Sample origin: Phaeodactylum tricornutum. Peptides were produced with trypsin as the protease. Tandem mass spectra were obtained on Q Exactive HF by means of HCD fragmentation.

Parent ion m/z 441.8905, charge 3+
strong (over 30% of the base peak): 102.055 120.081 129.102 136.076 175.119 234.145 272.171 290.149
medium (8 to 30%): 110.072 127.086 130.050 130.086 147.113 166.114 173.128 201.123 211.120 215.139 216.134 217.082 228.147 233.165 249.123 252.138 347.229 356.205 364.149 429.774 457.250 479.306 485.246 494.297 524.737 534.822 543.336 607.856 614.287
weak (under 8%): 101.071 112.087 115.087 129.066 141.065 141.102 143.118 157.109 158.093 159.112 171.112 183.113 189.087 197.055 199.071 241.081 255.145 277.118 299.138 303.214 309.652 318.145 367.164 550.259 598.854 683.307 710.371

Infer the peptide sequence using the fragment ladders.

The precursor sits at m/z 441.8905 with charge 3+, so the neutral mass is 1322.650 Da.

y ions in order from the C-terminus, measured from water plus a proton (19.018):
y1 147.113: +128.095 = K
y2 234.145: +87.032 = S
y3 347.229: +113.084 = L/I
y4 494.297: +147.068 = F
y6 710.371: +216.074 = possibly D + T, or E + S
Delta (MH+ - last y): 613.29 = a gap that this step does not resolve

Starting from a proton (1.007), the b series reads from the N-terminus:
b2 228.147: +227.140 = possibly A + R, or L/I + N, or Q + V
b3 356.205: +128.058 = Q
b4 485.246: +129.041 = E
b5 614.287: +129.041 = E

Combined: {227.140}QEE{216.074}FLSK. These steps give only the mass of each gap. I and L are not distinguished.

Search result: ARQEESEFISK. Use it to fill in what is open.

227.140 = AR (calculated 227.138)
216.074 = SE (calculated 216.075)
Its calculated mass is 1322.647 Da, and the precursor gives 1322.650.

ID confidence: high, 99%
Peak assignments: 147.113 (y1) | 234.145 (y2) | 347.229 (y3) | 494.297 (y4) | 710.371 (y6) | 228.147 (b2) | 356.205 (b3) | 485.246 (b4) | 614.287 (b5) | 129.102 (y1-H2O) | 130.086 (y1-NH3) | 216.134 (y2-H2O) | 211.120 (b2-NH3) | 299.138 (b5-NH3^2) | 683.307 (b6-H2O) | 457.250 (a4) | 364.149 (int. SEF) | 101.071 (imm Q) | 102.055 (imm E) | 112.087 (imm R-NH3) | 120.081 (imm F)